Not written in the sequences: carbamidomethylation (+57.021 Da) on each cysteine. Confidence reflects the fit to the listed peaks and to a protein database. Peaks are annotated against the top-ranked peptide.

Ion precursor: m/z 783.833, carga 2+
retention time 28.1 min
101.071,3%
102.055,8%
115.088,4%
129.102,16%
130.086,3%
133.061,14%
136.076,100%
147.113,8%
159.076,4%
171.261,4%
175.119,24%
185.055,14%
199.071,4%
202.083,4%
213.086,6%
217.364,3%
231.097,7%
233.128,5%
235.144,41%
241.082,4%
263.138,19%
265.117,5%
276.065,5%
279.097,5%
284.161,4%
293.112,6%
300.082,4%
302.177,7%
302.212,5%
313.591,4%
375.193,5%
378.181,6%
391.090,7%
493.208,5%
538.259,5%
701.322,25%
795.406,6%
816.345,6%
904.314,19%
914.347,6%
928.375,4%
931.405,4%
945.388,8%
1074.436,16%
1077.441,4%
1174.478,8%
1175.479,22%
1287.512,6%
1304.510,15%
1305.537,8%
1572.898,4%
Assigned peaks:
m/z 175.119: y1 +R
m/z 375.193: y3 +AE
m/z 538.259: y4 +Y
m/z 701.322: y5 +Y
m/z 816.345: y6 +D
m/z 945.388: y7 +E
m/z 1074.436: y8 +E
m/z 1175.479: y9 +T
m/z 1304.510: y10 +E
m/z 263.138: b2 +VY
m/z 928.375: y7-NH3
m/z 1287.512: y10-NH3
m/z 235.144: a2
m/z 213.086: int(ET-H2O)
m/z 231.097: int(ET)
m/z 265.117: int(YE-CO)
m/z 279.097: int(DY)
m/z 293.112: int(YE)
m/z 102.055: imm(E)
m/z 136.076: imm(Y)
Best match: VYETEEDYYAER
Certainty: 0.99
Next best: none
PTMs: none
Formula: C69H95N15O27

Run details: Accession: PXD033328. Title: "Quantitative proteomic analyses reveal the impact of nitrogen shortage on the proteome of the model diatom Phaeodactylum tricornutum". The sample material stems from Phaeodactylum tricornutum. The sample: strain: Pt1 CCMP2561; material: cells; time: 7 days. Cleavage enzyme: trypsin. MS2 spectra: HCD, acquired on Q Exactive HF.